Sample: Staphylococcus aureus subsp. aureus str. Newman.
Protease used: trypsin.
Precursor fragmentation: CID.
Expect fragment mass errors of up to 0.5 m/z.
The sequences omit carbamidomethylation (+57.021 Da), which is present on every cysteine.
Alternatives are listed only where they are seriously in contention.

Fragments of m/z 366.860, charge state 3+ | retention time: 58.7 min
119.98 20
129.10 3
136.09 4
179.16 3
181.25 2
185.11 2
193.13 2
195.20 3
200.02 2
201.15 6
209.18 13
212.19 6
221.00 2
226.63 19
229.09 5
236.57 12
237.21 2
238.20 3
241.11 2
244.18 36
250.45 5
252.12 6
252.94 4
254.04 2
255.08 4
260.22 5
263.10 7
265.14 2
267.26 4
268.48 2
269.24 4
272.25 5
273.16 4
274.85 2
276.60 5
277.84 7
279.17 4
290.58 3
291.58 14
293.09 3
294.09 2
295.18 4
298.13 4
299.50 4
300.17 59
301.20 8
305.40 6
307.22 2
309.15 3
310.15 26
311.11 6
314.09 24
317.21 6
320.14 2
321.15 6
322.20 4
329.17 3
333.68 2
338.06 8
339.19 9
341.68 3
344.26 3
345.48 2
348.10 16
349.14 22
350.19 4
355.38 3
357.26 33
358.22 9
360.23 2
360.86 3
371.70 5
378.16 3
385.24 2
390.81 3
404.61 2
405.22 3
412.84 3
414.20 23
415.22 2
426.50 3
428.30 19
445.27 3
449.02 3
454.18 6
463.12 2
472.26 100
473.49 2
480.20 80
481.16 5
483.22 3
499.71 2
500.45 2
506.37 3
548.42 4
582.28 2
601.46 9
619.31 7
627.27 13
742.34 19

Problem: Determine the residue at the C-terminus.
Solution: Lysine, K.

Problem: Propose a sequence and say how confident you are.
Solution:
#1 KMGYFDIPK (very strong, 99%)

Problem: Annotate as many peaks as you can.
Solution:
244.18 → y2
357.26 → y3
472.26 → y4
236.57 → y4++
619.31 → y5
310.15 → y5++
260.22 → b2
317.21 → b3
480.20 → b4
627.27 → b5
314.09 → b5++
742.34 → b6
428.30 → b7++
339.19 → y3-H2O
300.17 → b3-NH3
119.98 → immonium F
136.09 → immonium Y
358.22 → y3 isotope
481.16 → b4 isotope

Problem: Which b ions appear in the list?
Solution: b2, b3, b4, b5, b6 and b7.

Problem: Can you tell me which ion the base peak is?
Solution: That peak, m/z 472.26, is y4: the last 4 residues (DIPK), charge 1+.

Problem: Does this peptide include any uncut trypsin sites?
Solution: The missed-cleavage count is 1, with no cut after K1.

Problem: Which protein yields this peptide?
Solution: Ribonuclease J 2 (rnj2, Q99UJ7), residues 271 to 279.